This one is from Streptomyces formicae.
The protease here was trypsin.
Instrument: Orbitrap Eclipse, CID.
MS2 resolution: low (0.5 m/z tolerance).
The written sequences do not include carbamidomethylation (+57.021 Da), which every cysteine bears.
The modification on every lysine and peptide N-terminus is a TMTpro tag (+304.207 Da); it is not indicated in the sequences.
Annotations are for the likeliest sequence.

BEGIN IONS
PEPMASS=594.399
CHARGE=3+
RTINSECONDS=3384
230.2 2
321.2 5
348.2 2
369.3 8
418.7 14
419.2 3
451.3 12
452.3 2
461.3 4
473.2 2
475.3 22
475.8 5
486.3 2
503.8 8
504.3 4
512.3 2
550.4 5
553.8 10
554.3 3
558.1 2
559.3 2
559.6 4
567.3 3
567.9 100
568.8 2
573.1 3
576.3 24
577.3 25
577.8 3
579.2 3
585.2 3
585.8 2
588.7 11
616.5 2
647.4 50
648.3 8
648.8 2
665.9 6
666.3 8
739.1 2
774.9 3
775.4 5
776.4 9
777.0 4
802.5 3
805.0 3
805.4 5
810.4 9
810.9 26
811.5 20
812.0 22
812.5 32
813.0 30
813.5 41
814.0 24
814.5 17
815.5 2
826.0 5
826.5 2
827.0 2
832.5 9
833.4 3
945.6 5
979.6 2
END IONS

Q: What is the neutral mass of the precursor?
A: M = (m/z − 1.00728) × 3 = 1780.175 Da.

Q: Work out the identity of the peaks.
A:
369.3 → b1(2+)
418.7 → b2(2+)
451.3 → y1
452.3 → y1 isotope
475.3 → b3(2+)
503.8 → b4(2+)
550.4 → y2
567.9 → b5(2+)
588.7 → precursor-H2O(3+)
616.5 → b6(2+)
647.4 → y3
648.3 → y3 isotope
666.3 → b7(2+)
775.4 → y4
832.5 → y5
833.4 → y5 isotope
945.6 → y6

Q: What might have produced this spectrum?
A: {"KVLGQPVK": "99%"}

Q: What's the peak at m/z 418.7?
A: m/z 418.7: b2(2+), the first 2 residues (KV), charge 2+.

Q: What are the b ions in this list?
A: b1, b2, b3, b4, b5, b6 and b7.